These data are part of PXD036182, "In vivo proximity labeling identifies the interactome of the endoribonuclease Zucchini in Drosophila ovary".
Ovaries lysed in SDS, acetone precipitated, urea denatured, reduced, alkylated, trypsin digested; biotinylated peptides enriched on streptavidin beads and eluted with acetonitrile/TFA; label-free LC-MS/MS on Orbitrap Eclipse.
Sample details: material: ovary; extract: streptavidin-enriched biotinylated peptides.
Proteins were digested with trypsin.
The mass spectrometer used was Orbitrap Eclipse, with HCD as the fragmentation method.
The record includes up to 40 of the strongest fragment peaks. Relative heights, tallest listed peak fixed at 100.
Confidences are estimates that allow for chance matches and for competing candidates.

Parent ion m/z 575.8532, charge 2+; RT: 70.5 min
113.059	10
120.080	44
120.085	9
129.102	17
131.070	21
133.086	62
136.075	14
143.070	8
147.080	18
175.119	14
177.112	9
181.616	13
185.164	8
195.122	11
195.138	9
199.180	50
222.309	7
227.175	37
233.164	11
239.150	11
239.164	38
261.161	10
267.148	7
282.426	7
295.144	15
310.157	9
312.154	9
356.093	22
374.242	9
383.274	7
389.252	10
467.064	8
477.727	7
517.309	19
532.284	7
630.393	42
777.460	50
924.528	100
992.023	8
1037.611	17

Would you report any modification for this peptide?
No modifications to list.

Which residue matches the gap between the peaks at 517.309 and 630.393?
Measured gap 113.084 versus residue mass 113.084: a match to leucine or isoleucine (L/I).

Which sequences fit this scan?
ILFFLQITR
Posterior probability: 0.99
Alternatives: none in contention

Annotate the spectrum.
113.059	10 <?>
120.080	44 <imm(F)>
120.085	9 <?>
129.102	17 <?>
131.070	21 <?>
133.086	62 <?>
136.075	14 <?>
143.070	8 <?>
147.080	18 <?>
175.119	14 <y1>
177.112	9 <?>
181.616	13 <?>
185.164	8 <?>
195.122	11 <?>
195.138	9 <?>
199.180	50 <a2>
222.309	7 <?>
227.175	37 <b2>
233.164	11 <int LF-CO>
239.150	11 <?>
239.164	38 <?>
261.161	10 <int LF>
267.148	7 <int FF-CO>
282.426	7 <?>
295.144	15 <int FF>
310.157	9 <?>
312.154	9 <?>
356.093	22 <?>
374.242	9 <b3>
383.274	7 <?>
389.252	10 <y3>
467.064	8 <?>
477.727	7 <?>
517.309	19 <y4>
532.284	7 <?>
630.393	42 <y5>
777.460	50 <y6>
924.528	100 <y7>
992.023	8 <?>
1037.611	17 <y8>

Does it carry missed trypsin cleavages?
Missed sites: 0.

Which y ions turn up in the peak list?
y1, y3, y4, y5, y6, y7 and y8.

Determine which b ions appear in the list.
b2 and b3.